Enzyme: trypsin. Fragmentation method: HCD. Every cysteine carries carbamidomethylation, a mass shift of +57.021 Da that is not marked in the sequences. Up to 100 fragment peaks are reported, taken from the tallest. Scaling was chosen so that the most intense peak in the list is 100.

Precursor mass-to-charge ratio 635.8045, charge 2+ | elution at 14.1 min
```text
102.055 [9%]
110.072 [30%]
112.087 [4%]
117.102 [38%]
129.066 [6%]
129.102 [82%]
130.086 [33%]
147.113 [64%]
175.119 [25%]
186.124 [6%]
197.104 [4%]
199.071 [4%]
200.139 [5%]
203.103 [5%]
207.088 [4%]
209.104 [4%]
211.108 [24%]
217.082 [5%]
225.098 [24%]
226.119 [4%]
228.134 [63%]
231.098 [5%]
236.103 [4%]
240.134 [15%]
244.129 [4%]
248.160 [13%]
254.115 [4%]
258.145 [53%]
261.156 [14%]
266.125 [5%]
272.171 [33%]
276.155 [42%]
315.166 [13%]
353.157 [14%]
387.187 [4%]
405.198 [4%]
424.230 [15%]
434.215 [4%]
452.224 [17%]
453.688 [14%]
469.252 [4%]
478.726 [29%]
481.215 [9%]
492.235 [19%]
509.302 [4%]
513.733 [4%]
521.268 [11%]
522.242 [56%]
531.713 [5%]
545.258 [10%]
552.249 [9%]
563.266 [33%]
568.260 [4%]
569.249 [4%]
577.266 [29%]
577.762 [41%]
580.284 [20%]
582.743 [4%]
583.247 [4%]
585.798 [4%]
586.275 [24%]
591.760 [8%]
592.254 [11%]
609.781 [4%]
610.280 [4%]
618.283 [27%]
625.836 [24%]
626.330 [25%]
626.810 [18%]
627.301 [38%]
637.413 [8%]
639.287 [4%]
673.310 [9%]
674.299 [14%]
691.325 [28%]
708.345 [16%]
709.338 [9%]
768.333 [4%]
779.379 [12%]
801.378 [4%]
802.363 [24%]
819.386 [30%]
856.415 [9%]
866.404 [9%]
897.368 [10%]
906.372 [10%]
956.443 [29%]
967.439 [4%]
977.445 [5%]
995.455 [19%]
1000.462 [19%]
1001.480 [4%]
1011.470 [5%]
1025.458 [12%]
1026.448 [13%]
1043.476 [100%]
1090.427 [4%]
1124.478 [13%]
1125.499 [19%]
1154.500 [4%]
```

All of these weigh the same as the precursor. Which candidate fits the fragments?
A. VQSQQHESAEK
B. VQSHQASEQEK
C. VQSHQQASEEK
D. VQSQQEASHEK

Option C, VQSHQQASEEK. Matches (b and y ions) = 13 for A, 15 for B, 20 for C and 11 for D.

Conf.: 99%
Peak assignments:
m/z 1043.476: y9
m/z 129.102: y1-H2O
m/z 147.113: y1
m/z 228.134: b2
m/z 522.242: y9²⁺
m/z 258.145: y2-H2O
m/z 276.155: y2
m/z 577.762: y10-NH3²⁺
m/z 563.266: y5
m/z 130.086: y1-NH3
m/z 819.386: y7
m/z 110.072: imm(H)
m/z 956.443: y8
m/z 577.266: y10-H2O²⁺
m/z 478.726: y8²⁺
m/z 691.325: y6
m/z 211.108: b2-NH3
m/z 802.363: y7-NH3
m/z 225.098: int. SH
m/z 586.275: y10²⁺
m/z 580.284: b5
m/z 492.235: y4
m/z 995.455: b9
m/z 452.224: b4
m/z 708.345: b6
m/z 424.230: a4
m/z 353.157: int. QSH
m/z 674.299: y6-NH3
m/z 315.166: b3
m/z 1026.448: y9-NH3
m/z 779.379: b7
m/z 1025.458: y9-H2O
m/z 545.258: y5-H2O
m/z 102.055: imm(E)
m/z 866.404: b8
m/z 481.215: int. QSHQ
m/z 673.310: y6-H2O
m/z 977.445: b9-H2O
m/z 200.139: a2
m/z 217.082: int. SE
m/z 266.125: int. HQ
m/z 405.198: y3
m/z 434.215: b4-H2O
m/z 387.187: y3-H2O
m/z 207.088: int. SH-H2O
m/z 197.104: int. SH-CO
m/z 801.378: y7-H2O
m/z 513.733: y9-NH3²⁺
m/z 199.071: int. SE-H2O
m/z 1154.500: y10-NH3